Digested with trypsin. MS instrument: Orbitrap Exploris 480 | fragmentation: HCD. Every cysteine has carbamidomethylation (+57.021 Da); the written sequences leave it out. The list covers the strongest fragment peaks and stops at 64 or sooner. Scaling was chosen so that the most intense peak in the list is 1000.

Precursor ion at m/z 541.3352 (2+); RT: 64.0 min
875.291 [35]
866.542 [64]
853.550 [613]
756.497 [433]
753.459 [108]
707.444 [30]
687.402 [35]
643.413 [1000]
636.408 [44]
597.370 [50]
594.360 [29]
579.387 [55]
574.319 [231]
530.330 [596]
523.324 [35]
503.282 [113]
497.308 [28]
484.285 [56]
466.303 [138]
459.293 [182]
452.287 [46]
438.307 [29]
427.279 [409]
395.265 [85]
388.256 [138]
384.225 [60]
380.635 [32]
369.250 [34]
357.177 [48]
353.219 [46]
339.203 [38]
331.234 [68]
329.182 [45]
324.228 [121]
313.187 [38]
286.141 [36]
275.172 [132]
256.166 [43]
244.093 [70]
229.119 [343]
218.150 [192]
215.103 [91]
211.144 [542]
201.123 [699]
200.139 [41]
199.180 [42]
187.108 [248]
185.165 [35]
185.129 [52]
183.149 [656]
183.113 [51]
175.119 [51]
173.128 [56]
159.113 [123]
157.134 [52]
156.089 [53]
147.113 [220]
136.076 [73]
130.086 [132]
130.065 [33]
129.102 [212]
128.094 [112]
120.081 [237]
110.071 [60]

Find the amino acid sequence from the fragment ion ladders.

Charge 2+ and m/z 541.3352 put the neutral mass of the precursor at 1080.656 Da.

The y series is read from the C-terminus and starts from water plus a proton (19.018):
y1 147.113: +128.095 = K
y2 218.150: +71.037 = A
y3 275.172: +57.022 = G
y4 388.256: +113.084 = L/I
y5 459.293: +71.037 = A
y6 530.330: +71.037 = A
y7 643.413: +113.083 = L/I
y8 756.497: +113.084 = L/I
y9 853.550: +97.053 = P
MH+ - last y ion: 228.11 = a gap consistent with D + L/I, or E + V, or M + P

These singly charged ions give only part of the sequence: (228.11 Da)PLLAALGAK. Leu and Ile weigh the same, so both are written L.

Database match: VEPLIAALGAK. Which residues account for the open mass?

Gap 228.11 -> VE (228.111)
Whole peptide: calculated 1080.654 Da, measured 1080.656.

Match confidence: confident
Matched peaks:
643.41	y7
201.12	a2
183.15	int PL-CO
853.55	y9
530.33	y6
211.14	int PL
756.50	y8
427.28	y9^2
229.12	b2
147.11	y1
129.10	y1-H2O
218.15	y2
459.29	y5
388.26	y4
466.30	int PLIAA
275.17	y3
130.09	y1-NH3
324.23	int PLI
395.27	int PLIA
579.39	int PLIAAL
185.13	int IA
157.13	int IA-CO
256.17	int IAA
200.14	y2-H2O
313.19	int AALG
369.25	int LIAA